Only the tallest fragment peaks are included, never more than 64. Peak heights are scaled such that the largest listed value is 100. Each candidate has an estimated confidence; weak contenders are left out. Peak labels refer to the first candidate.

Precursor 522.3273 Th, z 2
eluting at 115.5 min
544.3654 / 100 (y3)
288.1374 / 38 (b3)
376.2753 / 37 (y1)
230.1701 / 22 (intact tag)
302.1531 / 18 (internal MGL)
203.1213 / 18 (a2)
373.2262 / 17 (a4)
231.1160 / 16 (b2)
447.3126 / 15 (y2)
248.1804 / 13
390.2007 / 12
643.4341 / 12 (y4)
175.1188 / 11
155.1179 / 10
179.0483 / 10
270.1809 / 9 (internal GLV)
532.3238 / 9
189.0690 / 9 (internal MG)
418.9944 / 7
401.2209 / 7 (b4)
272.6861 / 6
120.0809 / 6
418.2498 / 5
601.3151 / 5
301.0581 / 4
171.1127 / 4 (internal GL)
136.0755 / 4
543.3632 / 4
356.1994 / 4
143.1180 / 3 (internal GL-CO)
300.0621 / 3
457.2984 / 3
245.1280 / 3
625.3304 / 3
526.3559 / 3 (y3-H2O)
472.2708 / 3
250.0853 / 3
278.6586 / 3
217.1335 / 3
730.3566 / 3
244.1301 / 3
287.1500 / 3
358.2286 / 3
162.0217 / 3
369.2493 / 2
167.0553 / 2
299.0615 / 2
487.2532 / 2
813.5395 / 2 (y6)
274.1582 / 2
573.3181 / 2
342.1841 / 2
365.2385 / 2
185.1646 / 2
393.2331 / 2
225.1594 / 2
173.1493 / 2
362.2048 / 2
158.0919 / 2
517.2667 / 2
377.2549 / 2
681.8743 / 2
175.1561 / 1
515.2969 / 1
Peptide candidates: {"VMGLVPAK(+229.16)": "99%"}
Mass error: -1.1 ppm
Bonds covered: 6 of 7
Species: Homo sapiens
Neutral mass: 1042.640 Da

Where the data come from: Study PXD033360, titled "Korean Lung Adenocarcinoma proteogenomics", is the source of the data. The sample material stems from Homo sapiens. Sample details: material: lung tissue; clinical group: never-smoker lung adenocarcinoma without EGFR or ALK alteration; extract: tryptic peptides, high-pH reversed-phase fraction, global proteome; fraction: 10. Proteins were digested with trypsin. Instrument and fragmentation method: Q Exactive, HCD.